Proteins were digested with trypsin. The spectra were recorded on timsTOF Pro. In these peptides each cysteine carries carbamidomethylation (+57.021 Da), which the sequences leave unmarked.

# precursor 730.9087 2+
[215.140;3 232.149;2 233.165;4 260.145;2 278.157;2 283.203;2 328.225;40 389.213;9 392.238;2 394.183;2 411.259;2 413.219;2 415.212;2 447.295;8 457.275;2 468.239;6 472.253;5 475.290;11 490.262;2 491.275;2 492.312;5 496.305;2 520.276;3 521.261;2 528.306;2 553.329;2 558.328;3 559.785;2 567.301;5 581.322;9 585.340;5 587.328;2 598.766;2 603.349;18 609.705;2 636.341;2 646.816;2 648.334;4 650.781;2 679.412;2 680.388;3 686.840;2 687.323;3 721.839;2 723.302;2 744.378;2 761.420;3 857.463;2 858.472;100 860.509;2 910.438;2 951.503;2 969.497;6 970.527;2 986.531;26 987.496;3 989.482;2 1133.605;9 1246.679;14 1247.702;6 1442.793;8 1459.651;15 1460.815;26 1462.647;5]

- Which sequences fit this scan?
  TLLFQPLQEIMK, very strong

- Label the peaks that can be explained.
  y7	858.472
b3	328.225
y8	986.531
prec	1460.815
b5	603.349
y10	1246.679
b4	475.290
y9	1133.605
a4	447.295
y8-17	969.497
y9^2+	567.301
b5-18	585.340
y5	648.334
y6	761.420
y11^2+	680.388
y4	520.276
b2	215.140
b4-18	457.275
y2	278.157

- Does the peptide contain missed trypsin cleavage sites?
  It has none.

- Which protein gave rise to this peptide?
  ROK family protein (Amuc_0097, B2ULP8), residues 266 to 277.

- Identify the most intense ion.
  What appears at m/z 858.472 is y7, namely the last 7 residues (PLQEIMK), charge 1+.

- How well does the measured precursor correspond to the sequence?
  theoretical_mz=730.9127; error=-5.5 ppm.